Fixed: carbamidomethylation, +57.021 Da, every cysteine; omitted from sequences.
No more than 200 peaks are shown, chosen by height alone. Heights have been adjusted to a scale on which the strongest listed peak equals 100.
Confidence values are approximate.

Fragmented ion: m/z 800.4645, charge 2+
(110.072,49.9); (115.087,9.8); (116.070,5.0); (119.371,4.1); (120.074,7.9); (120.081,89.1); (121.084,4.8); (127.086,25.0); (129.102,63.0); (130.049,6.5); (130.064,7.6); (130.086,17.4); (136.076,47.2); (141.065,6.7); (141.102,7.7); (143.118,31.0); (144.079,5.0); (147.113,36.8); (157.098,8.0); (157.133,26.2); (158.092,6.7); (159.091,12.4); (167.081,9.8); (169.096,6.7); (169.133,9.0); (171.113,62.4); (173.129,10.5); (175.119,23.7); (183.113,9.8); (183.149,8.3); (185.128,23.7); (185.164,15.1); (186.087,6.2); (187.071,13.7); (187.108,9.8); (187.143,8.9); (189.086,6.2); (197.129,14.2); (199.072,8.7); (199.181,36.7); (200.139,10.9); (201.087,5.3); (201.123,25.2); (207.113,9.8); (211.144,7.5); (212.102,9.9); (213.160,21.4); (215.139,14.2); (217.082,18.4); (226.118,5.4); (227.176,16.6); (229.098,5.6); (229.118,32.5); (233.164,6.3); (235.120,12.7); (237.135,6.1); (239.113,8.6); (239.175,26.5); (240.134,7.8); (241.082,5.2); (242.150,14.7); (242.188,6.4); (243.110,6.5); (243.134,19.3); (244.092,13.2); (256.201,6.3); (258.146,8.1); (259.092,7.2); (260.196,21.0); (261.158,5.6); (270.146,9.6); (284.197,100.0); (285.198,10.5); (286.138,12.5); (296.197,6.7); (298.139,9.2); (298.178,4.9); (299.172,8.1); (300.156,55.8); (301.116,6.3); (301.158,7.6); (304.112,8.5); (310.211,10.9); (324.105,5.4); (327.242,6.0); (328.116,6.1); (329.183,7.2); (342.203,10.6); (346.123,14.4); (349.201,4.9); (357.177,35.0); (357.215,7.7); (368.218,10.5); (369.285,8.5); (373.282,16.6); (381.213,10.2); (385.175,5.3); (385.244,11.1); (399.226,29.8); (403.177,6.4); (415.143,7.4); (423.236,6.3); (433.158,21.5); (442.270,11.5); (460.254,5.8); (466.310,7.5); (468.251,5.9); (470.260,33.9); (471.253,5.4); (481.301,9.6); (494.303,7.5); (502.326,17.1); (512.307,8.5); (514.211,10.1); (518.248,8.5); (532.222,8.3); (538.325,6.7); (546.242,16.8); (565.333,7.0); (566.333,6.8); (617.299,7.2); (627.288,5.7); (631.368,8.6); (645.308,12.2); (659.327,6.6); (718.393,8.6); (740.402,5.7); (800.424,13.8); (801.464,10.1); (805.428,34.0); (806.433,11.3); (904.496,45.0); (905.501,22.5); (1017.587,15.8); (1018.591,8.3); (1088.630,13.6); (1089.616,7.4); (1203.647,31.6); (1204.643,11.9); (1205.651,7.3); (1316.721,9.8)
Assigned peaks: 147.11 y1, 260.20 y2, 373.28 y3, 502.33 y4, 631.37 y5, 718.39 y6, 805.43 y7, 904.50 y8, 1017.59 y9, 1088.63 y10, 1203.65 y11, 1316.72 y12, 171.11 b2, 284.20 b3, 512.31 b5, 129.10 y1-H2O, 130.09 y1-NH3, 242.19 y2-H2O, 494.30 b5-H2O, 565.33 b6-H2O, 143.12 a2, 256.20 a3, 300.16 internal IDA, 304.11 internal SSE, 328.12 internal SEE-H2O, 342.20 internal LID, 346.12 internal SEE, 399.23 internal GLID, 433.16 internal SSEE, 285.20 b3+i, 301.16 internal IDA+i, 806.43 y7+i, 905.50 y8+i, 1018.59 y9+i, 1204.64 y11+i, 1205.65 y11+2i
Candidates, best first:
1. LGLIDAIVSSEELLK - tentative
2. LGIIDAIVSSEELLK - tentative
Measured neutral mass: 1598.914 Da

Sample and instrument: enzyme=trypsin. Note that fragmentation was by HCD.